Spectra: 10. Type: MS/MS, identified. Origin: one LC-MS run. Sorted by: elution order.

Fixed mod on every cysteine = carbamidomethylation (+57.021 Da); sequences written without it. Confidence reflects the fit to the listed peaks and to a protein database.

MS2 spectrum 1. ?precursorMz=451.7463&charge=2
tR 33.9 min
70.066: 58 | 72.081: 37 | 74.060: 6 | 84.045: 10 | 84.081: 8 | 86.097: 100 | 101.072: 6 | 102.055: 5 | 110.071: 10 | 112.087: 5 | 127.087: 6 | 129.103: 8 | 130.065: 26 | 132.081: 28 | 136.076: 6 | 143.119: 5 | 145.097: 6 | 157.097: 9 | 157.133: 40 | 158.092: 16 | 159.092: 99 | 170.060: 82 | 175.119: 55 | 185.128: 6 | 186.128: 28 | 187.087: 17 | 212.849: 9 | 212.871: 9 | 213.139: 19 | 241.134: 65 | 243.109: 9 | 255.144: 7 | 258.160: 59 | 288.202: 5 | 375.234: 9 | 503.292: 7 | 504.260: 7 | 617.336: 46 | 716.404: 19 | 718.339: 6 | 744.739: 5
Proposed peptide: WVNQSLR (prob. 0.99)
Fragment assignments:
  175.12 y1
  288.20 y2
  375.23 y3
  503.29 y4
  617.34 y5
  716.40 y6
  158.09 y1-17
  258.16 a2
  243.11 internal-NQ
  72.08 imm(V)
  84.05 imm(Q-17)
  86.10 imm(L/I)
  101.07 imm(Q)
  112.09 imm(R-17)
  159.09 imm(W)

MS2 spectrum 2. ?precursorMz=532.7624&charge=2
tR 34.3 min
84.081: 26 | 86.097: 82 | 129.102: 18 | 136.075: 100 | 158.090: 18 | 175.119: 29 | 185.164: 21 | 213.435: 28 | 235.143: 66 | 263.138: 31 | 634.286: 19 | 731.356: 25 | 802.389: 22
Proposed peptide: VYAPCEAVR (prob. 0.99)
Fragment assignments:
  175.12 y1
  634.29 y5
  731.36 y6
  802.39 y7
  263.14 b2
  158.09 y1-17
  235.14 a2
  136.08 imm(Y)

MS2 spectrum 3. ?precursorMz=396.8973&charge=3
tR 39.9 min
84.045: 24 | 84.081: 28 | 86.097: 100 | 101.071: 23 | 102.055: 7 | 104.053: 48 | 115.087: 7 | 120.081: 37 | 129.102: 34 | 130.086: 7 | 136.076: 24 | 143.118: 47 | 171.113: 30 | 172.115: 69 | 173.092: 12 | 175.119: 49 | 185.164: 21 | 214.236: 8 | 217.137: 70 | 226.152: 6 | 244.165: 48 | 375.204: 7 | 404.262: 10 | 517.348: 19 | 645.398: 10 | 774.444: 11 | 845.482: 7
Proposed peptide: MIVAEQLTKR (prob. 0.99)
Fragment assignments:
  175.12 y1
  404.26 y3
  517.35 y4
  645.40 y5
  774.44 y6
  845.48 y7
  217.14 a2
  143.12 internal-VA-28
  171.11 internal-VA
  84.05 imm(E-18)
  84.08 imm(K-17)
  86.10 imm(L/I)
  101.07 imm(Q)
  102.06 imm(E)
  104.05 imm(M)

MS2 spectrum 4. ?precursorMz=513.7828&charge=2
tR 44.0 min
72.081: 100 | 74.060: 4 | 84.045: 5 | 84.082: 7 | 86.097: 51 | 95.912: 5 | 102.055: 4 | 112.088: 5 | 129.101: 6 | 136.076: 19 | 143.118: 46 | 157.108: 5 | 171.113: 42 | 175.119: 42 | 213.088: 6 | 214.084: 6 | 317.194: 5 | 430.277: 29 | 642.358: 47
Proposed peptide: VAVDPDLAAR (prob. 0.99)
Fragment assignments:
  175.12 y1
  317.19 y3
  430.28 y4
  642.36 y6
  171.11 b2
  157.11 y1-18
  143.12 a2
  213.09 internal-DP
  72.08 imm(V)
  86.10 imm(L/I)
  112.09 imm(R-17)

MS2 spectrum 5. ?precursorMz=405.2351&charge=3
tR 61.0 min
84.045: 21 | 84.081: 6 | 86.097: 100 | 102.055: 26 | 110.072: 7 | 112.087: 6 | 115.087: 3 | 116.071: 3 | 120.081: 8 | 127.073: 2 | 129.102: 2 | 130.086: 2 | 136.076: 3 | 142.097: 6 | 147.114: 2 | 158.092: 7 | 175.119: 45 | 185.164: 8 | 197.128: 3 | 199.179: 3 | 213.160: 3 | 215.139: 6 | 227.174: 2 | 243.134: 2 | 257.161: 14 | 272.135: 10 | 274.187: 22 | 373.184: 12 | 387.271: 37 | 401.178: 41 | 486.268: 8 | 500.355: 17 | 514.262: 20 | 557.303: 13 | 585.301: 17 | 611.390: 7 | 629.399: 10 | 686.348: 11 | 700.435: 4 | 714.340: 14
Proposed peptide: RDELAEIIVR (prob. 0.99)
Fragment assignments:
  175.12 y1
  274.19 y2
  387.27 y3
  500.36 y4
  629.40 y5
  700.44 y6
  272.14 b2
  401.18 b3
  514.26 b4
  585.30 b5
  714.34 b6
  158.09 y1-17
  257.16 y2-17
  611.39 y5-18
  373.18 a3
  486.27 a4
  557.30 a5
  686.35 a6
  185.16 internal-IV-28
  199.18 internal-II-28
  213.16 internal-IV
  215.14 internal-EL-28
  227.17 internal-II
  243.13 internal-EL
  84.05 imm(E-18)
  86.10 imm(L/I)
  102.06 imm(E)
  112.09 imm(R-17)

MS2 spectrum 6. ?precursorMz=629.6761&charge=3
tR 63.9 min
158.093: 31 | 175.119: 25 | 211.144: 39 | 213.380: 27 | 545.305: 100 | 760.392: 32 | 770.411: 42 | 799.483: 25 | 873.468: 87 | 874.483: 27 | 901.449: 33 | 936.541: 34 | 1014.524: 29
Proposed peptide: LRDVTANMLISQPSVSR (prob. 0.90)
Fragment assignments:
  175.12 y1
  545.31 y5
  760.39 y7
  873.47 y8
  770.41 b7
  901.45 b8
  1014.52 b9
  158.09 y1-17

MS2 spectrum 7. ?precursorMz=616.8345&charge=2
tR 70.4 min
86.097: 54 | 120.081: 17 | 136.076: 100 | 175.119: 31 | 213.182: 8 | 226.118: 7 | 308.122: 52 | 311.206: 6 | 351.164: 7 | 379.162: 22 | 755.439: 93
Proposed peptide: SGYAVPAGILER (prob. 0.90)
Fragment assignments:
  175.12 y1
  755.44 y7
  308.12 b3
  379.16 b4
  351.16 a4
  226.12 internal-PAG
  86.10 imm(L/I)
  136.08 imm(Y)

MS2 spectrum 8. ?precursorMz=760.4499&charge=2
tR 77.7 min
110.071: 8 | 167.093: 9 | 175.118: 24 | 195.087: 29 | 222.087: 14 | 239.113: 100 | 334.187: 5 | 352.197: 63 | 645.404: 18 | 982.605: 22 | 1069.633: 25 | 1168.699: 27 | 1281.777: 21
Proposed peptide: THLVSPLVAAATAIR (prob. 0.90)
Fragment assignments:
  175.12 y1
  982.61 y10
  1069.63 y11
  1168.70 y12
  1281.78 y13
  239.11 b2
  352.20 b3
  334.19 b3-18
  110.07 imm(H)

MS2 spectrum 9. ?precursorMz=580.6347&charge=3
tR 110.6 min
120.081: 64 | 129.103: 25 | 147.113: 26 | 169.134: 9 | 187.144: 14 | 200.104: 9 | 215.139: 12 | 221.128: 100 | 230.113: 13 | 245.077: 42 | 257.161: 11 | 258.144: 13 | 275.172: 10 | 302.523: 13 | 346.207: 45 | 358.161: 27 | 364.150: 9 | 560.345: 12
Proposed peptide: TFDELMTLTQTIAQK (prob. 0.90)
Fragment assignments:
  147.11 y1
  275.17 y2
  346.21 y3
  560.35 y5
  364.15 b3
  129.10 y1-18
  257.16 y2-18
  258.14 y2-17
  221.13 a2
  187.14 internal-TL-28
  200.10 internal-AQ
  215.14 internal-TL
  230.11 internal-TQ
  245.08 internal-DE
  358.16 internal-DEL
  120.08 imm(F)

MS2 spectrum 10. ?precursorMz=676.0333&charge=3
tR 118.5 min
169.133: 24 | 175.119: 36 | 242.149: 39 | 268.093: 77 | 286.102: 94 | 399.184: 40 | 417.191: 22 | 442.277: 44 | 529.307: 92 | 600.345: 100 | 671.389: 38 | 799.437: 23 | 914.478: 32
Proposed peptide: DTSLIQLLEVDQAASPVAR (prob. 0.90)
Fragment assignments:
  175.12 y1
  442.28 y4
  529.31 y5
  600.35 y6
  671.39 y7
  799.44 y8
  914.48 y9
  417.19 b4
  286.10 b3-18
  399.18 b4-18
  242.15 internal-IQ

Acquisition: The material is from Microbacterium sp. LEw-1055. Experimental condition: strain: Viu22. Peptides were generated by digestion with trypsin. The instrument was Q Exactive HF.